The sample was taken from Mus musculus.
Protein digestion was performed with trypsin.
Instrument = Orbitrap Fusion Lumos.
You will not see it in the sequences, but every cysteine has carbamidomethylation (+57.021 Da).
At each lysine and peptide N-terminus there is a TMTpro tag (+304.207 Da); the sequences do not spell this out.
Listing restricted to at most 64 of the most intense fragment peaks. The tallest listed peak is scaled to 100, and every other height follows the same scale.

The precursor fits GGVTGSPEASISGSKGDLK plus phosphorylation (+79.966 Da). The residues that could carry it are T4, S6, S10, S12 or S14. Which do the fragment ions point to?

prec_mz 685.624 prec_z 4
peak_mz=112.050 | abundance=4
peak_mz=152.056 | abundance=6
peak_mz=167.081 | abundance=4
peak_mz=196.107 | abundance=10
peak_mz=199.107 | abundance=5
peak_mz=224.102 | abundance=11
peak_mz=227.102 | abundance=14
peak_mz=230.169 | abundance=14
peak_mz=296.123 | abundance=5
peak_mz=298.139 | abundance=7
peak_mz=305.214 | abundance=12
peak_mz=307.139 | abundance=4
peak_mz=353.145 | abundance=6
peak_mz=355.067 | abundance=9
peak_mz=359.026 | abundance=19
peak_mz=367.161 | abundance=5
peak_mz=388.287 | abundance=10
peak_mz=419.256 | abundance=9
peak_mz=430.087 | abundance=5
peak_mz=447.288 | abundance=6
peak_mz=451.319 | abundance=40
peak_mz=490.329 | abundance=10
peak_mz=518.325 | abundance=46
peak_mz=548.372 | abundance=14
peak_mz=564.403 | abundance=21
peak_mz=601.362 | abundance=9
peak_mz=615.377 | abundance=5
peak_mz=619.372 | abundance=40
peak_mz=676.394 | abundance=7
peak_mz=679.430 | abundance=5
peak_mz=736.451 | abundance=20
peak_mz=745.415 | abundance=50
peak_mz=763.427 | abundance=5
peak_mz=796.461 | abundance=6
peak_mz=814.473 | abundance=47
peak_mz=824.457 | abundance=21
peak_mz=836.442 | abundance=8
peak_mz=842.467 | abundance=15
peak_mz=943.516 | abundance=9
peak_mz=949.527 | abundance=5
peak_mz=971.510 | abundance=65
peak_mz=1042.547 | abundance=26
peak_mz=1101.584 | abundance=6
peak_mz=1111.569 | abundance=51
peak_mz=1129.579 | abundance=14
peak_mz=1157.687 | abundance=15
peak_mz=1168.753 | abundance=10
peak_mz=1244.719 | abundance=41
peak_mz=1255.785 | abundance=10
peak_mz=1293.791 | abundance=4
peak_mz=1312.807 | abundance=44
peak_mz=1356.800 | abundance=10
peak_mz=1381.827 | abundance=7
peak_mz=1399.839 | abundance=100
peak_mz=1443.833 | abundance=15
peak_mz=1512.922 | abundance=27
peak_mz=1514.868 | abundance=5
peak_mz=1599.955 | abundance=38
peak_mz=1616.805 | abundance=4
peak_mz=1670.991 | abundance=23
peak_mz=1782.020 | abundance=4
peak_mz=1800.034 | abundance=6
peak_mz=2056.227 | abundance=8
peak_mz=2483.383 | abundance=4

The ions b4 at 619.372 and b5 at 676.394 fit S6 and not T4. ion(s): y10 at 1599.955, y11 at 1670.991 and y12 at 1800.034 | fits: S6 | does not fit: S10. Agreement with y8 at 1399.839, y9 at 1512.922 and y10 at 1599.955 is found for S6 but not for S12. The modified residue is S6: GGVTGS[Phospho]PEASISGSKGDLK.

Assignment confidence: 99%
Peak assignments:
* 451.32 = y1
* 564.40 = y2
* 679.43 = y3
* 736.45 = y4
* 1168.75 = y5
* 1255.79 = y6
* 1312.81 = y7
* 1399.84 = y8
* 1512.92 = y9
* 1599.96 = y10
* 1670.99 = y11
* 1800.03 = y12
* 419.26 = b2
* 518.33 = b3
* 619.37 = b4
* 676.39 = b5
* 1381.83 = y8-H2O
* 1782.02 = y12-H2O
* 601.36 = b4-H2O
* 745.42 = b6-H3PO4
* 842.47 = b7-H3PO4
* 971.51 = b8-H3PO4
* 1042.55 = b9-H3PO4
* 1129.58 = b10-H3PO4
* 490.33 = a3
* 199.11 = internal PE-CO
* 227.10 = internal PE
* 298.14 = internal PEA
* 305.21 = intact tag